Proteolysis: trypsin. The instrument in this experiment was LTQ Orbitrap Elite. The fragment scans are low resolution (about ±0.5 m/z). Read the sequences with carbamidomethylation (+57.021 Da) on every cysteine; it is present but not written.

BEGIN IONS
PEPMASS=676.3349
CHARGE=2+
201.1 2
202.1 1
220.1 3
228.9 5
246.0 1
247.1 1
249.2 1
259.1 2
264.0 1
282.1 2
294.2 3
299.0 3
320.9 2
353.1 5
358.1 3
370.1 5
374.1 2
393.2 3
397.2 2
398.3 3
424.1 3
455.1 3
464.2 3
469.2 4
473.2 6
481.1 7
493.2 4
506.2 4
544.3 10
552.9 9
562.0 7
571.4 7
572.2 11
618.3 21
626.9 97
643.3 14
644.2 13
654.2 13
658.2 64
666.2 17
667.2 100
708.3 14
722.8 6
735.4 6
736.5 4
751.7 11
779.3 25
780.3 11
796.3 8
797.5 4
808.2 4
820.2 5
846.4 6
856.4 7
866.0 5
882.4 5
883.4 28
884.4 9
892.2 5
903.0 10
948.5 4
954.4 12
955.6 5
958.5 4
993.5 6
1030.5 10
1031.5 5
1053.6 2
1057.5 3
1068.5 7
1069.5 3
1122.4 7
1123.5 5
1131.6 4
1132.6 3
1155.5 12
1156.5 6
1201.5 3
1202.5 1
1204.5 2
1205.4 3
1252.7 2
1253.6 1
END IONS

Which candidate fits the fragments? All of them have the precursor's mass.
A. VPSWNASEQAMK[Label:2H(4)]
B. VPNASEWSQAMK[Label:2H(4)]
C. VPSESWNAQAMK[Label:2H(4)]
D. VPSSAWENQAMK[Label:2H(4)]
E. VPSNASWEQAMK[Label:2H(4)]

Select E (VPSNASWEQAMK[Label:2H(4)]). Looking at matched b and y ions, we get 9 for A, 9 for B, 9 for C, 8 for D and 13 for E.

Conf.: 0.99
Interpreted peaks: 282.1 -> y2, 353.1 -> y3, 370.1 -> a4, 398.3 -> b4, 464.2 -> y4-NH3, 469.2 -> b5, 481.1 -> y4, 626.9 -> y11++, 667.2 -> prec-H2O++, 779.3 -> y6-NH3, 780.3 -> y6-NH3 M+1, 796.3 -> y6, 883.4 -> y7, 884.4 -> y7 M+1, 954.4 -> y8, 955.6 -> y8 M+1, 1068.5 -> y9, 1069.5 -> y9 M+1, 1155.5 -> y10, 1156.5 -> y10 M+1, 1201.5 -> b11, 1202.5 -> b11 M+1